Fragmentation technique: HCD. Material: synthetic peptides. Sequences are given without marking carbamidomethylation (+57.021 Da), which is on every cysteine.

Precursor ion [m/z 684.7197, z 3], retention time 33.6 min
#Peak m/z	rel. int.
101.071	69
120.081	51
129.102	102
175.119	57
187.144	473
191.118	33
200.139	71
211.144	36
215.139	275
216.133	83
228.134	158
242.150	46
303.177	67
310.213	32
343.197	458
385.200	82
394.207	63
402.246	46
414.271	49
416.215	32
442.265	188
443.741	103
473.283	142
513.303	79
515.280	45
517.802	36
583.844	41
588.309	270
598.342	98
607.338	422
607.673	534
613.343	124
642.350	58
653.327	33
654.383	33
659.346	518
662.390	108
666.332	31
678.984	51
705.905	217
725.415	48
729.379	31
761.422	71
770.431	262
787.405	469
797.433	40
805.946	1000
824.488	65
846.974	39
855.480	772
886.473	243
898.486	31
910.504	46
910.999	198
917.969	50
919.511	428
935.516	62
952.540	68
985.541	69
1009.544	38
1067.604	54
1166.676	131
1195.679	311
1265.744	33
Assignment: TLQVAESKPLVVQADAVQR
Reliability: 0.99
PTMs: none; Monoisotopic mass: 2051.1375 Da; Error: -0.1 ppm; Precursor neutral mass: 2051.137 Da
What each peak is: imm Q (101.071) | y(1) (175.119) | a(2) (187.144) | internal QV-CO (200.139) | internal PL (211.144) | b(2) (215.139) | internal SK (216.133) | internal QV (228.134) | internal LQ (242.150) | y(2) (303.177) | internal PLV (310.213) | b(3) (343.197) | y(7)-H2O++ (385.200) | y(7)++ (394.207) | y(3) (402.246) | a(4) (414.271) | internal AESK (416.215) | b(4) (442.265) | y(8)++ (443.741) | y(4) (473.283) | b(5) (513.303) | b(11)++ (583.844) | y(5) (588.309) | y(11)++ (598.342) | y(17)+++ (613.343) | b(6) (642.350) | y(6) (659.346) | y(12)++ (662.390) | y(13)++ (705.905) | b(7) (729.379) | y(14)-H2O++ (761.422) | y(14)++ (770.431) | y(7) (787.405) | y(15)-NH3++ (797.433) | y(15)++ (805.946) | y(16)-NH3++ (846.974) | y(16)++ (855.480) | y(8) (886.473) | y(17)-H2O++ (910.504) | y(17)-NH3++ (910.999) | y(17)++ (919.511) | y(9) (985.541) | b(10) (1067.604) | b(11) (1166.676) | y(11) (1195.679) | b(12) (1265.744)